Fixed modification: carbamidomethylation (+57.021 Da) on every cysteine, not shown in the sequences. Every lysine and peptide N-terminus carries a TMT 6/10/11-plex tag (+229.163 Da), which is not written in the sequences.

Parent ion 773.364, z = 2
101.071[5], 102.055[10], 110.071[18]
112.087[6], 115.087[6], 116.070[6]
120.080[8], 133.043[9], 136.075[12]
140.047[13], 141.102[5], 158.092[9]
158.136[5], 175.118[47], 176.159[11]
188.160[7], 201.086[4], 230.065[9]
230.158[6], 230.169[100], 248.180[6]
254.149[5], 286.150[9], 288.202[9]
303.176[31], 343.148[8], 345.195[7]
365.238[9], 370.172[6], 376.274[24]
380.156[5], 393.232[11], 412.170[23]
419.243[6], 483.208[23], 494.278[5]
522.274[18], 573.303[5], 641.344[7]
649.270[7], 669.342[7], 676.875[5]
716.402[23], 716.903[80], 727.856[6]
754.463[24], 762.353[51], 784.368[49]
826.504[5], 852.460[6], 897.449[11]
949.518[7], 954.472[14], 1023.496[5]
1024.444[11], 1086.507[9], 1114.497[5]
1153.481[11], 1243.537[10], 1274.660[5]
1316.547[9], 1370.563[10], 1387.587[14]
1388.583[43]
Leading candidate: YEFDLGCEQR (99%)
Modified residues: only the fixed ones
Formula: C64[13C]4H101N16[15N]O22S
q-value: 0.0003
Protein: Radial spoke head 1 homolog (NEMVEDRAFT_v1g128910, A7SRL1)
Location: 173-182
Species: Nematostella vectensis
Order not shown by the fragments: none
What each peak is: Imm-Q (101.071), Imm-E (102.055), Imm-R-17 (112.087), Imm-F (120.080), Imm-C(cam) (133.043), Imm-Y (136.075), y1-17 (158.092), y1 (175.118), tag ion (230.169), y2-17 (286.150), y2 (303.176), a1 (365.238), b1 (393.232), a2 (494.278), b2 (522.274), a3 (641.344), y5 (649.270), b3 (669.342), y6 (762.353), b4 (784.368), b5 (897.449), b6 (954.472), y8 (1024.444), a7 (1086.507), b7 (1114.497), y9 (1153.481), b8 (1243.537)

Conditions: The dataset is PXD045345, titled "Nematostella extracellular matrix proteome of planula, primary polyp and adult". The sample derives from Nematostella vectensis. enzyme=trypsin. Recorded on Q Exactive.